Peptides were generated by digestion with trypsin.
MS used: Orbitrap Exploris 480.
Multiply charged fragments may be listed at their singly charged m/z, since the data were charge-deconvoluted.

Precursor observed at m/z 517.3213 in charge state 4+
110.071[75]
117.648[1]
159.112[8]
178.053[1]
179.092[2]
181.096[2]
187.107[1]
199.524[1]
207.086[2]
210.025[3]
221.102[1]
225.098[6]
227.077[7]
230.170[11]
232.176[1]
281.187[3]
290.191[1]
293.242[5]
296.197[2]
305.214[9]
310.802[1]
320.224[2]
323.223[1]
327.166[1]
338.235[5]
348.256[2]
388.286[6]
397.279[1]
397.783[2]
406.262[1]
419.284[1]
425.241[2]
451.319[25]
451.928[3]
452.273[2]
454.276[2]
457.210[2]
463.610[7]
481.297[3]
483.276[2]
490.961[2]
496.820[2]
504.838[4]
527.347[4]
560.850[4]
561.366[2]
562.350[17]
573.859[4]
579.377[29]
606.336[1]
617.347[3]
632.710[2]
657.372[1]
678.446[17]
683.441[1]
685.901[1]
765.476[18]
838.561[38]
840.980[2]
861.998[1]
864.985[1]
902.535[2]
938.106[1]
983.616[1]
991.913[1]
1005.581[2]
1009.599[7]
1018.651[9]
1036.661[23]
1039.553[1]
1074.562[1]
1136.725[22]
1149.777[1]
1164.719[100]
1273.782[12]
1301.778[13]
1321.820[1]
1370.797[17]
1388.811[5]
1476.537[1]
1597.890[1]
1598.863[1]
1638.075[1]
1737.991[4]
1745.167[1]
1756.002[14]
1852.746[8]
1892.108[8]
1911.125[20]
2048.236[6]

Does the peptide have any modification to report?
Yes. What should be reported: a TMTpro tag on the N-terminus, a TMTpro tag on K2 and a TMTpro tag on K10.

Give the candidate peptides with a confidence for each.
(+304.21)-TK(+304.21)PTQHSVQK(+304.21) [secure]

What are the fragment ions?
451.32 is y1 | 579.38 is y2 | 290.19 is y2 2+ | 678.45 is y3 | 765.48 is y4 | 902.54 is y5 | 406.26 is b1 | 838.56 is b2 | 1036.66 is b4 | 1164.72 is b5 | 1301.78 is b6 | 1388.81 is b7 | 463.61 is b7 3+ | 561.37 is y2-H2O | 562.35 is y2-NH3 | 606.34 is y8-NH3 2+ | 1018.65 is b4-H2O | 573.86 is b5-H2O 2+ | 1370.80 is b7-H2O | 685.90 is b7-H2O 2+ | 1136.73 is a5 | 1273.78 is a6 | 159.11 is internal SV-CO | 187.11 is internal SV | 207.09 is internal HS-H2O | 225.10 is internal HS | 327.17 is internal PTQ | 110.07 is immonium H | 305.21 is whole tag

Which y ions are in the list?
y1, y2, y3, y4 and y5.

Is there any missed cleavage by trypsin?
None.

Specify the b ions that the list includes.
b1, b2, b4, b5, b6 and b7.